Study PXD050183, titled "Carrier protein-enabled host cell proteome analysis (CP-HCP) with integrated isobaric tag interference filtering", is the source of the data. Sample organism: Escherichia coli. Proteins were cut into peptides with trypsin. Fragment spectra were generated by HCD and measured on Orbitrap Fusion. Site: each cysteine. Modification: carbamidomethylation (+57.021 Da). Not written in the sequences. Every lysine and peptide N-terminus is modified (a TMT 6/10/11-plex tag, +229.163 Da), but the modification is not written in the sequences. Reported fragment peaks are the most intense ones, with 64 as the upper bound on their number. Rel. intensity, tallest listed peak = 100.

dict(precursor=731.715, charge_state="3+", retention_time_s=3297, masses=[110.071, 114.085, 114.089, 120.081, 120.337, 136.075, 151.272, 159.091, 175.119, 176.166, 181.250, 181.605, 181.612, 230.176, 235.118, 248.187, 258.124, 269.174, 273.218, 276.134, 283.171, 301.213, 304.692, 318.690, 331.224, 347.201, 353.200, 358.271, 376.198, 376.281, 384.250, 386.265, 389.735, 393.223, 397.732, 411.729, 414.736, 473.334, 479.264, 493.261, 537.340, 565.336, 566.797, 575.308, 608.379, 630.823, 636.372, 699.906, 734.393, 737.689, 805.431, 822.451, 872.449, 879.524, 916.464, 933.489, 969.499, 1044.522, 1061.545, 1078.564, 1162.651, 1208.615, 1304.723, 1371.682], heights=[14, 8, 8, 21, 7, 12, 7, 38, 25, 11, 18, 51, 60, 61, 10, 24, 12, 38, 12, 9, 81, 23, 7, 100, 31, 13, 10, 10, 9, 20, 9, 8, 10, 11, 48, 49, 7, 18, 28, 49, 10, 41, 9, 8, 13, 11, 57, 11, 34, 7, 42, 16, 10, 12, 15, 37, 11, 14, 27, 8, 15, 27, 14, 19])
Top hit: TPHAWYFQQAGNGIFAR (0.99)
Calculated mass: 2192.1118 Da
Explained intensity: 57%
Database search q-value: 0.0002
From protein: Aspartate carbamoyltransferase catalytic subunit (pyrB, P0A788)
Taxon: Escherichia coli
Residues the ladder does not order: P2-H3, G11-I14, F15-A16
What each peak is: y1 +R at 175.119, y3 +FA at 393.223, y7 at 734.393, y8 +A at 805.431, y9 +Q at 933.489, y10 +Q at 1061.545, y11 +F at 1208.615, y12 +Y at 1371.682, b1 +T at 331.224, b3 +PH at 565.336, b3++ at 283.171, b4 +A at 636.372, b4++ at 318.690, b5 +W at 822.451, b5++ at 411.729, b6++ +Y at 493.261, b7++ +F at 566.797, b8++ +Q at 630.823, y3-NH3 at 376.198, y9-NH3 at 916.464, y10-NH3 at 1044.522, a3 at 537.340, internal PH at 235.118, internal AW at 258.124, internal FQ at 276.134, imm(H) at 110.071, imm(F) at 120.081, imm(Y) at 136.075, imm(W) at 159.091